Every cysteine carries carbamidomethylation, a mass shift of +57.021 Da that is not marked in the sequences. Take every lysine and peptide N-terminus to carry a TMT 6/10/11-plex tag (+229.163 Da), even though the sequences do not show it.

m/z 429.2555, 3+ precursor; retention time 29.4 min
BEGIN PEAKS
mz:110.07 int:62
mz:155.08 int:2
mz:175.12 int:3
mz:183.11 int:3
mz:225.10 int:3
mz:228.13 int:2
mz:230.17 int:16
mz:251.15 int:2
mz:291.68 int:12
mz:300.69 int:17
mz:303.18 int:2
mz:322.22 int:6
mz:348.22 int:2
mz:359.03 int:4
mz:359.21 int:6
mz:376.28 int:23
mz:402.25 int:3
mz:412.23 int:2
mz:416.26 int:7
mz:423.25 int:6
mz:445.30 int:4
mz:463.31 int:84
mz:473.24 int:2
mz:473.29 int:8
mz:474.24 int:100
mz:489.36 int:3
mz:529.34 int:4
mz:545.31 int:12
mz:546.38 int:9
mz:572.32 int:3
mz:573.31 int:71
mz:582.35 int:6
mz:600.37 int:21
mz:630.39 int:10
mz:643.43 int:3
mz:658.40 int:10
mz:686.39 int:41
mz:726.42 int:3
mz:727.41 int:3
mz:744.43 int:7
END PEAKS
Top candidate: EDVLHSK
Posterior probability: 99%
Lower-ranked matches: none found
PTMs: only the fixed ones
Calculated mass: 1284.7443 Da
Precursor error: +0.3 ppm
Matched intensity: 85%
Bond coverage: 6 of 6
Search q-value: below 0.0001
Protein's organism: Felis catus
Observed mass: 1284.745 Da
Residues whose order the peaks leave open: none
Assignments:
BEGIN PEAKS
mz:110.07 int:62 (H immonium)
mz:155.08 int:2 (n/a)
mz:175.12 int:3 (n/a)
mz:183.11 int:3 (n/a)
mz:225.10 int:3 (internal-HS)
mz:228.13 int:2 (n/a)
mz:230.17 int:16 (whole tag)
mz:251.15 int:2 (internal-LH)
mz:291.68 int:12 (y3-18^2)
mz:300.69 int:17 (y3^2)
mz:303.18 int:2 (n/a)
mz:322.22 int:6 (n/a)
mz:348.22 int:2 (y4-18^2)
mz:359.03 int:4 (n/a)
mz:359.21 int:6 (b1)
mz:376.28 int:23 (y1)
mz:402.25 int:3 (n/a)
mz:412.23 int:2 (b5^2)
mz:416.26 int:7 (n/a)
mz:423.25 int:6 (p-18^3)
mz:445.30 int:4 (y2-18)
mz:463.31 int:84 (y2)
mz:473.24 int:2 (n/a)
mz:473.29 int:8 (n/a)
mz:474.24 int:100 (b2)
mz:489.36 int:3 (n/a)
mz:529.34 int:4 (n/a)
mz:545.31 int:12 (a3)
mz:546.38 int:9 (n/a)
mz:572.32 int:3 (n/a)
mz:573.31 int:71 (b3)
mz:582.35 int:6 (y3-18)
mz:600.37 int:21 (y3)
mz:630.39 int:10 (n/a)
mz:643.43 int:3 (n/a)
mz:658.40 int:10 (a4)
mz:686.39 int:41 (b4)
mz:726.42 int:3 (n/a)
mz:727.41 int:3 (n/a)
mz:744.43 int:7 (n/a)
END PEAKS

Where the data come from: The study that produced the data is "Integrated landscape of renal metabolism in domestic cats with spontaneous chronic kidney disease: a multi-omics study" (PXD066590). The sample analysed here came from Felis catus. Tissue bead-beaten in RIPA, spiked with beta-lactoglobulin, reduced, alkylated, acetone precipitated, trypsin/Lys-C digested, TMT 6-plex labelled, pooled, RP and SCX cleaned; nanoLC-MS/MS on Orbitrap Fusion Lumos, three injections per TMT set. Proteolysis was carried out with trypsin. Instrument used: Orbitrap Fusion Lumos.